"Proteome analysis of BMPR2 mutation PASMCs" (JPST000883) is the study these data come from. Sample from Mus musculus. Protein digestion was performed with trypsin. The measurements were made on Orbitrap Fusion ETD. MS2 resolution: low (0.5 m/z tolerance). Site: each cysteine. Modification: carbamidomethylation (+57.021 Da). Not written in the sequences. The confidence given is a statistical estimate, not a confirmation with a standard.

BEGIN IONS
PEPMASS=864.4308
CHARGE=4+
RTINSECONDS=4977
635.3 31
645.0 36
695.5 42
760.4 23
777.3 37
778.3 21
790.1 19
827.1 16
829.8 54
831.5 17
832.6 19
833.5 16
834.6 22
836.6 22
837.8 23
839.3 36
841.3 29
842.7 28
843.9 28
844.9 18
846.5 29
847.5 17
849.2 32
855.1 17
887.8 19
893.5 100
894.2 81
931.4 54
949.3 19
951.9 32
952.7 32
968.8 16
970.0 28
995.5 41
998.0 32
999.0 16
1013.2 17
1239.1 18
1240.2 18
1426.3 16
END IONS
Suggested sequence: SNYVSLLPDVYDWPESSLTPPQITEEKLPH
Confidence in the match: fairly confident
Calculated monoisotopic mass: 3453.6980 Da | Precursor mass error: -1.1 ppm | Protein: NAD-dependent malic enzyme, mitochondrial (Me2, Q99KE1) | Position in protein: 560-589 | Taxon: Mus musculus | Neutral mass: 3453.694 Da | Residues the ladder does not order: S1-V4, S5-L6, P8-V10, Y11-W13, P14-E15, S16-L18, P20-H30
Identified fragments:
* 645.0 = y11 2+
* 695.5 = y12 2+
* 839.3 = y15 2+
* 951.9 = y17 2+
* 635.3 = y17 3+
* 790.1 = y20 3+
* 893.5 = y23 3+
* 931.4 = y24 3+
* 998.0 = y26 3+
* 777.3 = b7
* 760.4 = b7-NH3
* 846.5 = a8
* 778.3 = b7 iso1